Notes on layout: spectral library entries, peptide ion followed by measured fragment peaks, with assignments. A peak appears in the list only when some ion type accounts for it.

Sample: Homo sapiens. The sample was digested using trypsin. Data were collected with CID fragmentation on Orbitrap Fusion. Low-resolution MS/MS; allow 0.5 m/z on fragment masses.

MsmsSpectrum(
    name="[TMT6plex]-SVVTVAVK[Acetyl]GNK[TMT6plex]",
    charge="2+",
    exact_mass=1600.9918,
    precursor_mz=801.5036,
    productMz=np.array([887.51,715.37,786.59,1087.68,717.40,547.33,515.30,792.44,697.41,816.47,616.44,986.67,1055.69,1186.80,416.26,787.57,376.29,388.28,598.31,317.20]),
    relInt=np.array([100.0,83.5,80.2,68.8,66.7,65.0,46.2,44.3,42.7,39.8,37.3,34.3,33.2,32.1,29.2,18.9,18.2,15.1,13.2,13.2]),
    ion=["y6+","b5+","b6+","y8+","y4+","y3+","b3+","precursor-H2O++","b5-H2O+","y5+","b4+","y7+","b8+","y9+","b2+","b6+ isotope","y1+","a2+","b4-H2O+","b1+"]
)
Estimated confidence: almost certain

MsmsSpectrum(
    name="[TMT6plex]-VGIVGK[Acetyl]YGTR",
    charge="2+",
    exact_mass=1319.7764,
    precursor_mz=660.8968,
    productMz=np.array([652.00,992.71,598.27,822.46,723.32,499.32,825.48,386.27,471.30,301.32]),
    relInt=np.array([100.0,95.0,47.3,43.0,38.4,35.9,34.5,26.3,19.7,18.2]),
    ion=["precursor-H2O++","y9+","b4+","y7+","y6+","b3+","b6+","b2+","a3+","a1+"]
)
Estimated confidence: almost certain

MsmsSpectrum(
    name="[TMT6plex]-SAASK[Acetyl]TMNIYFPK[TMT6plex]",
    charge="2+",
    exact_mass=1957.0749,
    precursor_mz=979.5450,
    productMz=np.array([473.30,1485.89,1175.66,783.48,1338.76,620.33,1062.58,817.39,1242.76,1141.77,376.33,1010.63,1487.01,1499.98,716.49,459.18,698.43,1412.88,1176.72,602.46]),
    relInt=np.array([100.0,83.9,59.1,52.2,41.7,32.6,27.9,24.9,19.3,17.6,15.2,13.9,12.0,11.8,10.6,9.9,9.2,9.2,8.0,8.0]),
    ion=["y2+","b11+","b9+","y4+","b10+","y3+","b8+","b6+","y8+","y7+","y1+","y6+","b11+ isotope","y10+","b5+","b3+","b5-H2O+","y9+","b9+ isotope","y3-H2O+"]
)
Estimated confidence: almost certain

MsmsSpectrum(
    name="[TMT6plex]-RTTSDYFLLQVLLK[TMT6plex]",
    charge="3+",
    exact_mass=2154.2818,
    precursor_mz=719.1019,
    productMz=np.array([777.36,833.93,890.61,602.44,489.30,701.57,664.00,727.97,376.31,607.47,683.46,829.54,395.86,490.39,550.80,790.44,812.58]),
    relInt=np.array([100.0,80.3,48.4,45.9,42.5,40.8,39.7,30.4,28.1,23.9,11.2,11.1,10.0,8.7,8.7,7.6,6.0]),
    ion=["b11++","b12++","b13++","y3+","y2+","y4+","b9++","b10++","y1+","b8++","y9++ or y4-H2O+","y5+","b5++","y2+ isotope","b7++","b5+","y5-NH3+"]
)
Estimated confidence: almost certain

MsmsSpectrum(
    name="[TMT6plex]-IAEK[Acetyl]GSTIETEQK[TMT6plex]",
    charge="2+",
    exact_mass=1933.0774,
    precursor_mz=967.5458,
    productMz=np.array([1591.94,1221.77,940.56,734.41,713.28,863.42,1391.92,543.23,1200.82,1077.64,504.31,1164.83,857.49,1520.85,1071.54,343.36,1430.78,414.47,770.42,376.16,1558.88,633.22]),
    relInt=np.array([100.0,95.3,82.2,70.2,69.5,67.6,67.3,60.4,52.2,48.5,42.6,41.9,38.2,36.2,35.7,33.9,33.3,29.0,27.7,27.6,21.5,16.6]),
    ion=["y12+","y9+","b7-H2O+","y4+","b4+","y5+","y10+","b3+","b9+","y7+","y2+","y8+","b6+","y11+","b8+","b1+","b11+","b2+","b5+","y1+","b12+","y3+"]
)
Estimated confidence: almost certain

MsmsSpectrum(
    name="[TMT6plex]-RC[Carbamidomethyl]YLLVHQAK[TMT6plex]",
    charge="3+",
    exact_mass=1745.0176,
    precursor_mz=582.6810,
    productMz=np.array([447.47,650.52,518.02,575.29,468.42,576.92,356.87,376.29,1034.65,712.38,686.05,935.58,1035.71,557.28,411.75,694.49,406.24,377.34]),
    relInt=np.array([100.0,87.4,73.8,61.0,52.8,52.7,48.6,45.9,43.3,35.3,34.0,19.5,13.2,12.7,11.2,9.9,8.3,8.3]),
    ion=["y2+","b8++","b6++","y3+","b5++","precursor-H2O+++","y4++","y1+","b6+","y4+","b9++","b5+","b6+ isotope","y3-H2O+","b4++","y4-H2O+","y5++","y1+ isotope"]
)
Estimated confidence: almost certain